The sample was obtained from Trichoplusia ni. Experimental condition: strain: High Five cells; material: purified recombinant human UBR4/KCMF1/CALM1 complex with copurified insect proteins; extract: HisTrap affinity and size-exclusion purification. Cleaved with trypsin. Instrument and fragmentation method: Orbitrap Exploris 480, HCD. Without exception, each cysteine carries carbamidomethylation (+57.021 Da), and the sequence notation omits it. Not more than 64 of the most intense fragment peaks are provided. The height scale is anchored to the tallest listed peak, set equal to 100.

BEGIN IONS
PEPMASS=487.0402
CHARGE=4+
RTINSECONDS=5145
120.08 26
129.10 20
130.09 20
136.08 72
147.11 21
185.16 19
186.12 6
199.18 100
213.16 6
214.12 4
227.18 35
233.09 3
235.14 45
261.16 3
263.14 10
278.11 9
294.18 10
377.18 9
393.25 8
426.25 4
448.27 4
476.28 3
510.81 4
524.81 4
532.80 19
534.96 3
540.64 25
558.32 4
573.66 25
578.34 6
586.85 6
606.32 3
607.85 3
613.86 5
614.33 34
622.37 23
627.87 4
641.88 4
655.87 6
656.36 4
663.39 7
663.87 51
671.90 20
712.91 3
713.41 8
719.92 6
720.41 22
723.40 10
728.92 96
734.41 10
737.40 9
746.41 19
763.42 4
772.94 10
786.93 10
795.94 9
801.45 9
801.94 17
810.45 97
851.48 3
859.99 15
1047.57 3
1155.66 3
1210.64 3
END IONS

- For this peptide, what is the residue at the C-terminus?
  Lysine, K.

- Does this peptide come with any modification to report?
  None.

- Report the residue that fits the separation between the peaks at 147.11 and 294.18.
  The residue matching the gap of 147.07 is phenylalanine (F), residue mass 147.07.

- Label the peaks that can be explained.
  120.08 F immonium; 129.10 y1-H2O; 130.09 y1-NH3; 136.08 Y immonium; 147.11 y1; 185.16 internal IV-CO; 186.12 internal NV-CO; 199.18 a2; 213.16 internal IV; 214.12 internal NV; 227.18 b2; 235.14 internal VY-CO; 263.14 internal VY; 278.11 internal YN; 294.18 y2; 377.18 internal VYN; 393.25 y3; 448.27 y12+++; 540.64 y14+++; 573.66 y15+++; 578.34 y10-NH3++; 586.85 y10++; 613.86 y11-NH3++; 622.37 y11++; 663.39 y12-NH3++; 671.90 y12++; 719.92 y13-H2O++; 720.41 y13-NH3++; 728.92 y13++; 801.45 y14-H2O++; 801.94 y14-NH3++; 810.45 y14++; 851.48 y15-NH3++; 859.99 y15++; 1155.66 y10-NH3

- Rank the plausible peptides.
  LIVYNVAPIRRAADVFK, 99%

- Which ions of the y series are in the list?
  y1, y2, y3, y10, y11, y12, y13, y14 and y15.

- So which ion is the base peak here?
  That's a2 at m/z 199.18, in other words the first 2 residues (LI), charge 1+, minus CO.